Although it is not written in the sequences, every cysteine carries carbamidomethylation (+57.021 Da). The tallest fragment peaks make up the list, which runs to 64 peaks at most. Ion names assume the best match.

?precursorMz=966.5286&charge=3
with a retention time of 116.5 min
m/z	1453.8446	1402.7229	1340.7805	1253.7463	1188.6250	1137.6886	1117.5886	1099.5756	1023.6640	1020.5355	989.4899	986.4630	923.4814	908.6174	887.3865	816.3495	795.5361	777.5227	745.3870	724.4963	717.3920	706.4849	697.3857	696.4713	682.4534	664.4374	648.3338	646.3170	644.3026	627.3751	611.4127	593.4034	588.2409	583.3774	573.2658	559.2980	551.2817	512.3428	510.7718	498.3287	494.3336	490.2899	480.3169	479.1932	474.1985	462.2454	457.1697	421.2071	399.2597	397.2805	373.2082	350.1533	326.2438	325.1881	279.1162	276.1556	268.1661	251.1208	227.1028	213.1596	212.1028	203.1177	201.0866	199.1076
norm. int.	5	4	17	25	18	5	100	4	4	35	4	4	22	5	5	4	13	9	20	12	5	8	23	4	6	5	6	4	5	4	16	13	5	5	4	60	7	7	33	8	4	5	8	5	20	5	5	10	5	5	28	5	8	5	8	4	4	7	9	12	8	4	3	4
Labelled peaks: [(276.1556, "y2"), (373.2082, "y3"), (697.3857, "y6"), (923.4814, "y8"), (462.2454, "y8++"), (1020.5355, "y9"), (510.7718, "y9++"), (1117.5886, "y10"), (559.2980, "y10++"), (1188.6250, "y11"), (1402.7229, "y13"), (213.1596, "b2"), (326.2438, "b3"), (397.2805, "b4"), (498.3287, "b5"), (611.4127, "b6"), (724.4963, "b7"), (795.5361, "b8"), (908.6174, "b9"), (1137.6886, "b11"), (1099.5756, "y10-H2O"), (480.3169, "b5-H2O"), (593.4034, "b6-H2O"), (706.4849, "b7-H2O"), (777.5227, "b8-H2O"), (199.1076, "PE-CO internal"), (212.1028, "NP internal"), (227.1028, "PE internal"), (268.1661, "VAP internal"), (325.1881, "PQV internal"), (399.2597, "LATL internal"), (421.2071, "PPPE internal"), (474.1985, "PNFD internal"), (551.2817, "PEPQV internal"), (573.2658, "PNFDV internal"), (644.3026, "PNFDVA internal"), (646.3170, "PPPEPQ internal"), (648.3338, "PPEPQV internal")]
Candidates, best first:
#1 LVLATLLALDNPNFDVAPPPEPQVPEK (99%)
Chemical formula: C134H213N31O40
Calculated mass: 2896.5586 Da
Matched intensity: 75%
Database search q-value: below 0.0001

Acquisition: The sample was taken from Myxococcus xanthus DK 1622. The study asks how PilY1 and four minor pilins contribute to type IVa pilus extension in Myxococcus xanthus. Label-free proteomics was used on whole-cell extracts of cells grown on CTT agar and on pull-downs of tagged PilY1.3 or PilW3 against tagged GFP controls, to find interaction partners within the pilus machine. Sample details: strain: DK1622 derivative. The sample was digested using trypsin. The peptides were measured on Q Exactive.